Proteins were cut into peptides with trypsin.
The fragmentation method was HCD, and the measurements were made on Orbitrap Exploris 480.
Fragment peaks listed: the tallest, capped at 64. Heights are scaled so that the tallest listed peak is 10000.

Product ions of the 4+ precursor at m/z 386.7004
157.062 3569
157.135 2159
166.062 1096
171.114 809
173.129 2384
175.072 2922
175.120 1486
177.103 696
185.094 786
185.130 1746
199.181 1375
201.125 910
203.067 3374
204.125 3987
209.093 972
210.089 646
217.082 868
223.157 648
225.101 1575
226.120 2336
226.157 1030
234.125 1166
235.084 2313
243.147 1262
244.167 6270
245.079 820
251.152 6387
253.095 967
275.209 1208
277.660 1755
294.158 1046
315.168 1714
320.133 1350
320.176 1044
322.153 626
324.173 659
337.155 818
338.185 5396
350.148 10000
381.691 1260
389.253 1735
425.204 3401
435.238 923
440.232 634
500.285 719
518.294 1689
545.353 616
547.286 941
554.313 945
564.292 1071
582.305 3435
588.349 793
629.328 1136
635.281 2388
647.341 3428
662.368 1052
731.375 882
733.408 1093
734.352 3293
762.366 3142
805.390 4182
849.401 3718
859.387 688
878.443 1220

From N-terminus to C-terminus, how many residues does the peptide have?
13 residues.

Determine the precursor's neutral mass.
1542.772 Da, the result of (m/z minus 1.00728) times 4.

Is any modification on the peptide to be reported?
Negative.

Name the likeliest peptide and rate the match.
LHSPFLSDEENKK (confidence 99%)

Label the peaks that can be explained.
275.209 y2, 389.253 y3, 518.294 y4, 647.341 y5, 324.173 y5++, 762.366 y6, 381.691 y6++, 849.401 y7, 425.204 y7++, 251.152 b2, 338.185 b3, 435.238 b4, 582.305 b5, 500.285 y4-H2O, 629.328 y5-H2O, 315.168 y5-H2O++, 320.176 b3-H2O, 564.292 b5-H2O, 223.157 a2, 554.313 a5, 322.153 int. HSP

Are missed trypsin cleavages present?
Yes, 1: after K12.